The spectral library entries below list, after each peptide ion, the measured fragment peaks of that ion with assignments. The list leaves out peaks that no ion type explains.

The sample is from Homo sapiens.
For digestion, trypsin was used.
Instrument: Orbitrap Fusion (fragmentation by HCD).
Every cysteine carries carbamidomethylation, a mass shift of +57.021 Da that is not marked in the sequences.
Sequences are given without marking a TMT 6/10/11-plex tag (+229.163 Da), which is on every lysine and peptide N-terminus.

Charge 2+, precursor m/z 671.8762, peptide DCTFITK
998.554=57 y6
967.475=43 b6
949.466=5 b6-H2O
866.429=80 b5
838.524=34 y5
838.432=18 a5
753.345=93 b4
737.476=45 y4
735.331=5 b4-H2O
725.349=25 a4
663.372=43 parent-H2O++ M+1
662.871=38 parent-H2O++
606.276=40 b3
590.408=45 y3
578.280=16 a3
505.228=36 b2
477.323=80 y2
477.235=16 a2
376.276=67 y1
345.197=63 b1
230.170=100 whole tag
Reliability: 99%

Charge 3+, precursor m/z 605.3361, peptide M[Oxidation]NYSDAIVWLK
1139.558=25 b8
1075.558=8 b8-CH4SO
1040.492=51 b7
1012.492=5 a7
976.495=19 b7-CH4SO
927.408=100 b6
899.413=3 a6
887.592=2 y5
863.409=23 b6-CH4SO
856.371=53 b5
792.374=18 b5-CH4SO
774.508=34 y4
741.345=3 b4
675.439=94 y3
654.313=11 b3
590.317=3 b3-CH4SO
491.247=8 b2
489.360=86 y2
377.205=2 b1
376.275=77 y1
329.709=13 y3-NH3++
286.155=6 VW internal
274.103=3 SDA internal
258.160=5 VW-CO internal
230.170=10 whole tag
203.066=2 SD internal
159.092=39 imm. W
136.076=6 imm. Y
Reliability: 99%